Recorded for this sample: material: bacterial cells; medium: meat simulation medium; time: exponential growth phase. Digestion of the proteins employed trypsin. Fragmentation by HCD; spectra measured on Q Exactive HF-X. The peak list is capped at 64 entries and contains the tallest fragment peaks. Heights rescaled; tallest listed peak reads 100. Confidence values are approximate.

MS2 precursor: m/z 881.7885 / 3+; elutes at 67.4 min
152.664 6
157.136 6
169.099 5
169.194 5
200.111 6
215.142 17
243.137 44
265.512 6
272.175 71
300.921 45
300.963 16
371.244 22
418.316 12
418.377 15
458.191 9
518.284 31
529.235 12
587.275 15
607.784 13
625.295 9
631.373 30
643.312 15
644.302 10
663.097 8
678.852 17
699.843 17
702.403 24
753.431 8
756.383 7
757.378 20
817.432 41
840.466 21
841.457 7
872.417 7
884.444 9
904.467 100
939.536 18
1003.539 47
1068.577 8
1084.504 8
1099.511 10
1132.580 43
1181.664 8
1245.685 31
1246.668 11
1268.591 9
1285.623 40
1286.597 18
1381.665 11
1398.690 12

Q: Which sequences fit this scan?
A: IESQEGIDNLDAILEVSDALM(ox)VPR - 99%

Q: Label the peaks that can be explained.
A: 215.14 -> a2 | 243.14 -> b2 | 272.18 -> y2 | 371.24 -> y3 | 458.19 -> internal DNLD | 518.28 -> y4 | 587.28 -> b5 | 631.37 -> y5 | 644.30 -> b6 | 702.40 -> y6 | 753.43 -> y7-CH4SO | 757.38 -> b7 | 817.43 -> y7 | 840.47 -> y8-CH4SO | 872.42 -> b8 | 904.47 -> y8 | 939.54 -> y9-CH4SO | 1003.54 -> y9 | 1068.58 -> y10-CH4SO | 1132.58 -> y10 | 1181.66 -> y11-CH4SO | 1268.59 -> b12-NH3 | 1381.67 -> b13-NH3 | 1398.69 -> b13

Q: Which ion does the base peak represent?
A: The ion y8 accounts for m/z 904.467: the last 8 residues (SDALMVPR), charge 1+.

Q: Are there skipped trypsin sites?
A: None were missed.

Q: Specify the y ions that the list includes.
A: y2, y3, y4, y5, y6, y7, y8, y9 and y10.

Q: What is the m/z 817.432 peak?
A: Assignment for m/z 817.432: y7, i.e. the last 7 residues (DALMVPR), charge 1+.